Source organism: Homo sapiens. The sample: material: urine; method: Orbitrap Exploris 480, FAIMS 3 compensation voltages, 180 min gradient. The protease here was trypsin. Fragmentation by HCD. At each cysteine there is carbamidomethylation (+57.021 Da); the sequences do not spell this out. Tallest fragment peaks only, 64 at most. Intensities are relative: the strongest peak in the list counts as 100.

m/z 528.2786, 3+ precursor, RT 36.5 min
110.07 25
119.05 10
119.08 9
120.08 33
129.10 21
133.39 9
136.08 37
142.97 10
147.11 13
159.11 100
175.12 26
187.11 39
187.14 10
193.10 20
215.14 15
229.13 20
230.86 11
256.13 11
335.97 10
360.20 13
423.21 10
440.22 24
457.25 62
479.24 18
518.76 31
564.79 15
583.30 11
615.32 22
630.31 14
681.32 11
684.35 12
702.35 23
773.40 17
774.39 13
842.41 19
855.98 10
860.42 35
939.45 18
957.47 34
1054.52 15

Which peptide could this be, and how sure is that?
  SVLTQPPSASGTPGQR (prob. 0.99)

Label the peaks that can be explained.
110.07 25 ?
119.05 10 ?
119.08 9 ?
120.08 33 ?
129.10 21 ?
133.39 9 ?
136.08 37 ?
142.97 10 ?
147.11 13 ?
159.11 100 a2
175.12 26 y1
187.11 39 b2
187.14 10 LT-CO internal
193.10 20 ?
215.14 15 LT internal
229.13 20 y4++
230.86 11 ?
256.13 11 PSA internal
335.97 10 ?
360.20 13 y3
423.21 10 ?
440.22 24 y4-NH3
457.25 62 y4
479.24 18 y10++
518.76 31 y11-H2O++
564.79 15 ?
583.30 11 ?
615.32 22 y6
630.31 14 ?
681.32 11 ?
684.35 12 y7-H2O
702.35 23 y7
773.40 17 y8
774.39 13 ?
842.41 19 y9-H2O
855.98 10 ?
860.42 35 y9
939.45 18 y10-H2O
957.47 34 y10
1054.52 15 y11

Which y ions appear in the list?
y1, y3, y4, y6, y7, y8, y9, y10 and y11.

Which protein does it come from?
Immunoglobulin lambda variable 1-44 (IGLV1-44, P01699), residues 21 to 36; it is shared, with other genes numbering 1.